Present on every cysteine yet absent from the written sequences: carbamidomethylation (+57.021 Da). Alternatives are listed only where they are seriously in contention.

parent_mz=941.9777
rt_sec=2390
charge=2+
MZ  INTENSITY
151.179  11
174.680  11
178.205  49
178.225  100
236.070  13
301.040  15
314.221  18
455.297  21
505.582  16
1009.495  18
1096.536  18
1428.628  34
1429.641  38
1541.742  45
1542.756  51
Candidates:
1) K(gg)VLGSSTSATNSTSVSSR (prob. 60%)
Precursor neutral mass: 1881.941 Da
Peak labels:
a2	314.221
b3	455.297
y10	1009.495
y11	1096.536
y16	1541.742
y16 M+1	1542.756

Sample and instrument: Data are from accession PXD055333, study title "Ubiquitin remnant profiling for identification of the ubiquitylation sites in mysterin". Derived from Homo sapiens. Sample conditions: strain: HEK293T; material: cells; extract: K-ε-GG ubiquitin remnant peptide enrichment. Digest: trypsin. Instrument = Orbitrap Fusion Lumos; fragmentation = HCD.